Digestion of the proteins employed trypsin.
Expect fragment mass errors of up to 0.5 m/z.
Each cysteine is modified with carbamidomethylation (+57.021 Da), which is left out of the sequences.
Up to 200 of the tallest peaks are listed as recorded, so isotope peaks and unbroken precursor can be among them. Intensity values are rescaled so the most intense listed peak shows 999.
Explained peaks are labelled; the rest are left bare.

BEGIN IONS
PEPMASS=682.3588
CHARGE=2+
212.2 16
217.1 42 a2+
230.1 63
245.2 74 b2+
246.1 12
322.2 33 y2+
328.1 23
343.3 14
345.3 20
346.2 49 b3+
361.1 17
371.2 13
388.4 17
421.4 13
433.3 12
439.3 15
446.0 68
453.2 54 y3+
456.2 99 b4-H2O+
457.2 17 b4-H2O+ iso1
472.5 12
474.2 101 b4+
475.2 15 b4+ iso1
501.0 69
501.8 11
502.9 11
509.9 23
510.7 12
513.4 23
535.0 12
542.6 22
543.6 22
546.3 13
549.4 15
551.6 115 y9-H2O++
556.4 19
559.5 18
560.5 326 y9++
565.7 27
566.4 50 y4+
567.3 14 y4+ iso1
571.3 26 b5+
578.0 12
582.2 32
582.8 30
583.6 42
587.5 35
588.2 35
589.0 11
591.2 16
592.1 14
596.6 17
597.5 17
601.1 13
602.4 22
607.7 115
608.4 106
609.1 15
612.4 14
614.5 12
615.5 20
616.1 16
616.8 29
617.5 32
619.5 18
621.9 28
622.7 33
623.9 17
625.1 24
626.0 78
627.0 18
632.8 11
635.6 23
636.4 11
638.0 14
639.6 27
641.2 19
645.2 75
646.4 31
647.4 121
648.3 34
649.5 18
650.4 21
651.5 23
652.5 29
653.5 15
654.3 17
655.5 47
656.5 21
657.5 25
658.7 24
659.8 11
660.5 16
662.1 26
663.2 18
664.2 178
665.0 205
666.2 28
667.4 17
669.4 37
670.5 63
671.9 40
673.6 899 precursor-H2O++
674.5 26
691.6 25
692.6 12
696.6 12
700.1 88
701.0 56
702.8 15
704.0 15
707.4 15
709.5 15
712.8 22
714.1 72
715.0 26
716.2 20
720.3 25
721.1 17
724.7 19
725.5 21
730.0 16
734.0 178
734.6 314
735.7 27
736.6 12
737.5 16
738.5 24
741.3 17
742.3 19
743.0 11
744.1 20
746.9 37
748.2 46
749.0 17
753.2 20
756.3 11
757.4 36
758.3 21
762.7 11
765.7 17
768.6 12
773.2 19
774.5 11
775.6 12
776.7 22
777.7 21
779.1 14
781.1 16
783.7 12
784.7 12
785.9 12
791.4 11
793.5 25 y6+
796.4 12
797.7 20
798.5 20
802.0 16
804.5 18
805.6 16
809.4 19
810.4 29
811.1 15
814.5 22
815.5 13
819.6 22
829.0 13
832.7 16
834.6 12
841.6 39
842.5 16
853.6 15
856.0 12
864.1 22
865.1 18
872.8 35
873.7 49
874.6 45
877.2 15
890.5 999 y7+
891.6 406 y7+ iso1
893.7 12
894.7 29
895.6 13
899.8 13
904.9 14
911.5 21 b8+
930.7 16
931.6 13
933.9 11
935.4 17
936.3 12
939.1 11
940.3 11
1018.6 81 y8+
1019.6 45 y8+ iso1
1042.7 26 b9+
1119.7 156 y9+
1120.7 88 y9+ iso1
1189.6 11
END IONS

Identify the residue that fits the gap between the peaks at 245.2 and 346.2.
The interval measures 101.0 and matches threonine (T), residue mass 101.0.

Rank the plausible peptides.
IMTQPINLMFR (confidence 99%)

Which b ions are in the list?
b2, b3, b4, b5, b8 and b9.

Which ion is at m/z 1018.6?
That peak, m/z 1018.6, is y8+: the last 8 residues (QPINLMFR), charge 1+.

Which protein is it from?
Small nuclear ribonucleoprotein E (CHLRE_08g385200v5, A8IYZ2), residues 8 to 18.

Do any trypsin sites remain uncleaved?
No, none.